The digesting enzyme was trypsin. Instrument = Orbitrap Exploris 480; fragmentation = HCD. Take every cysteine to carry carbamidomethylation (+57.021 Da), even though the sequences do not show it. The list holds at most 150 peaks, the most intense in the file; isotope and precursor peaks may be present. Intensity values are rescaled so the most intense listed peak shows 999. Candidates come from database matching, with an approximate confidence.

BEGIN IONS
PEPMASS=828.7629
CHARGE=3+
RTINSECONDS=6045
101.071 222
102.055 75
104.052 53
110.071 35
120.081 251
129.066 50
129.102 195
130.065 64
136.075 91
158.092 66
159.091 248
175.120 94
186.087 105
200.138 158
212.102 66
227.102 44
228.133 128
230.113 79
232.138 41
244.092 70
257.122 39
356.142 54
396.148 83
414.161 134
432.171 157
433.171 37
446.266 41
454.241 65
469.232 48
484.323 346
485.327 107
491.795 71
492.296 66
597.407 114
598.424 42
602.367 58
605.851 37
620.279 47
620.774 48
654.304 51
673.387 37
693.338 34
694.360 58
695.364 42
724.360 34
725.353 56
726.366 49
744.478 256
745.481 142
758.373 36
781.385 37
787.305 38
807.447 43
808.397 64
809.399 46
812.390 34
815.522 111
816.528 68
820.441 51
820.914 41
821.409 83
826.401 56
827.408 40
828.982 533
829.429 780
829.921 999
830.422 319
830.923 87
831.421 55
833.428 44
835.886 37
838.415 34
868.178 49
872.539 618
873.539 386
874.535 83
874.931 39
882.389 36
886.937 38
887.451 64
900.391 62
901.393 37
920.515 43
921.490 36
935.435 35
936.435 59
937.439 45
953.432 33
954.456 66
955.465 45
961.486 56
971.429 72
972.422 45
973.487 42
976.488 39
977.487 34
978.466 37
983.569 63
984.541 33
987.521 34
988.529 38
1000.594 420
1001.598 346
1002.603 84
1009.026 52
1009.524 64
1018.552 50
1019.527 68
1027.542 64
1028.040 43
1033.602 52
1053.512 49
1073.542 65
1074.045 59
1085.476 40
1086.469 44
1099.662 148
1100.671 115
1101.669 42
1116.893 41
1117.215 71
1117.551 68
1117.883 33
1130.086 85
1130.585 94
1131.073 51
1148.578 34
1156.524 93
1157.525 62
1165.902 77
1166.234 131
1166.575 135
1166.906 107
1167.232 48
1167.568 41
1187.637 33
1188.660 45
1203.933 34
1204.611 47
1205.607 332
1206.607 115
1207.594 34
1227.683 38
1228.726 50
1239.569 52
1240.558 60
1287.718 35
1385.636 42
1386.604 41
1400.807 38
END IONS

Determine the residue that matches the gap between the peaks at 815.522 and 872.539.
The separation is 57.017, consistent with glycine (G) at residue mass 57.021.

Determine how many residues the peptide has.
Peptide length = 24 residues.

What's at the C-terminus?
The residue is arginine (R).

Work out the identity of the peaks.
175.120 y1 +R
484.323 y4 +PIV
597.407 y5 +L
744.478 y6 +F
815.522 y7 +A
872.539 y8 +G
1000.594 y9 +Q
1099.662 y10 +V
129.066 b2 +AG
244.092 b3 +D
432.171 b5 +ST
787.305 b8 +PEE
900.391 b9 +L
971.429 b10 +A
1085.476 b11 +N
1156.524 b12 +A
1385.636 b14 +TQ
158.092 y1-NH3
983.569 y9-NH3
605.851 y11-NH3^2
1018.552 y19-NH3^2
414.161 b5-H2O
882.389 b9-H2O
953.432 b10-H2O
1239.569 b13-H2O
101.071 a2
186.087 int. AN
200.138 int. QV-CO
212.102 int. TQ-H2O
227.102 int. PE
228.133 int. QV
230.113 int. TQ
257.122 int. ANA
356.142 int. PEE
469.232 int. PEEL
102.055 immonium E
120.081 immonium F
433.171 b5 13C
485.327 y4 13C
745.481 y6 13C
816.528 y7 13C
873.539 y8 13C
874.535 y8 13C2
901.393 b9 13C
1001.598 y9 13C
1002.603 y9 13C2
1100.671 y10 13C
1101.669 y10 13C2
1157.525 b12 13C

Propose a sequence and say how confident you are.
AGDSTPEELANATQVQGAFLPIVR
Assignment confidence: 99%

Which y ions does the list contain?
y1, y4, y5, y6, y7, y8, y9 and y10.